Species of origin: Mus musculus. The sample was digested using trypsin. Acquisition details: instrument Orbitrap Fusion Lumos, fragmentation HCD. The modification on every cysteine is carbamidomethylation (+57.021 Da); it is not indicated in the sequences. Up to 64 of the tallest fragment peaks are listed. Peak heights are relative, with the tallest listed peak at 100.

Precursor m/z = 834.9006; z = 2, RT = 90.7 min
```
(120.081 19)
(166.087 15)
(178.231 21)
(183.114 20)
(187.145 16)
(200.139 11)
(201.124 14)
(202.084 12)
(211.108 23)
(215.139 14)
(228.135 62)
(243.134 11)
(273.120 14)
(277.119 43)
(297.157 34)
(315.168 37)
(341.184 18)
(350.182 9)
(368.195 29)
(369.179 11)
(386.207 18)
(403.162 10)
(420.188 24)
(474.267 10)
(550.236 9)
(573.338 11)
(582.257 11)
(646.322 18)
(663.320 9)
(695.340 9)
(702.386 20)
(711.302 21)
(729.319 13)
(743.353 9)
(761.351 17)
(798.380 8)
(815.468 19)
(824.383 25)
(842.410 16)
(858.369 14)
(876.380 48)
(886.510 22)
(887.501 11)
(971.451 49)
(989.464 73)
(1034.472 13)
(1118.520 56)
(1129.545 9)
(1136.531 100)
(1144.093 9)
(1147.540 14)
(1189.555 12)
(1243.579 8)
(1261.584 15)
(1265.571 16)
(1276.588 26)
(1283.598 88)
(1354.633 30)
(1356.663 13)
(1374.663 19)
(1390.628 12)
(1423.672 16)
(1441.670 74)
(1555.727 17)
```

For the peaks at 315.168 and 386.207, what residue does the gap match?
The two peaks differ by 71.039; this matches alanine (A), residue mass 71.037.

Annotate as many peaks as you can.
ion	m/z
y1 +F	166.087
y5	646.322
y6 +D	761.351
y7 +D	876.380
y8 +L	989.464
y9 +F	1136.531
y10 +F	1283.598
y11 +A	1354.633
y12 +S	1441.670
y13 +N	1555.727
b2 +IN	228.135
b3 +S	315.168
b4 +A	386.207
b11	1261.584
b12 +L	1374.663
y2-H2O	277.119
y7-H2O	858.369
y8-H2O	971.451
y9-H2O	1118.520
y12-H2O	1423.672
b2-NH3	211.108
b3-H2O	297.157
b4-H2O	368.195
b4-NH3	369.179
b6-NH3	663.320
b11-H2O	1243.579
b12-H2O	1356.663
b13-H2O++	743.353
a2	200.139
TL-CO internal	187.145
NS internal	202.084
TL internal	215.139
LE internal	243.134
NSA internal	273.120
NSAF internal	420.188
Imm-F	120.081

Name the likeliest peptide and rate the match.
  INSAFFLDDHTLEF | secure, 99%

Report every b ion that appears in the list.
b2, b3, b4, b11 and b12.

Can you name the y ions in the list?
y1, y5, y6, y7, y8, y9, y10, y11, y12 and y13.

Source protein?
Collectrin (Cltrn, Q9ESG4), residues 112 to 125.